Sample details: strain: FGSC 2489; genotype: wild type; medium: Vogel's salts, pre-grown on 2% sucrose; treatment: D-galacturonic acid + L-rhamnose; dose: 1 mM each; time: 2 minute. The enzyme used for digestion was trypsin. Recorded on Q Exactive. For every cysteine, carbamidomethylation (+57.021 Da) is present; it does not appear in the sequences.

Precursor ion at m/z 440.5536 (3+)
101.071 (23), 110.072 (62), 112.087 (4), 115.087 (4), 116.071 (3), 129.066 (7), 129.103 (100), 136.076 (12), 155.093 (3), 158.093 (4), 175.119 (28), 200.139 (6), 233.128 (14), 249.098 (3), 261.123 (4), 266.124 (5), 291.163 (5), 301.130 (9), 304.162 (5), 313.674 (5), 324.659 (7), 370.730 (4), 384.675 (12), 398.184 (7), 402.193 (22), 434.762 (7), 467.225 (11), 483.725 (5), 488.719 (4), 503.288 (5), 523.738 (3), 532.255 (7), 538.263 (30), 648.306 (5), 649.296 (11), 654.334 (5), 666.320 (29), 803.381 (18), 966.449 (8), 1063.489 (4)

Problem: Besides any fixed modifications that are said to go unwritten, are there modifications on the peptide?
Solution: Nope.

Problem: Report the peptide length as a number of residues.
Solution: Peptide length = 11 residues.

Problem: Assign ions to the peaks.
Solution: 175.12 [y1 +R], 304.16 [y2 +E], 467.23 [y3 +Y], 538.26 [y4 +A], 666.32 [y5 +Q], 803.38 [y6 +H], 402.19 [y6^2], 966.45 [y7 +Y], 483.73 [y7^2], 1063.49 [y8 +P], 532.26 [y8^2], 129.07 [b2 +GA], 654.33 [b6], 158.09 [y1-NH3], 261.12 [y4-NH3^2], 648.31 [y5-H2O], 649.30 [y5-NH3], 324.66 [y5-H2O^2], 523.74 [y8-NH3^2], 101.07 [a2], 200.14 [int AK], 266.12 [int HQ], 301.13 [int YH], 398.18 [int PYH], 110.07 [imm(H)], 112.09 [imm(R-NH3)], 136.08 [imm(Y)]

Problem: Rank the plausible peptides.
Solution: GAKPYHQAYER (prob. 99%)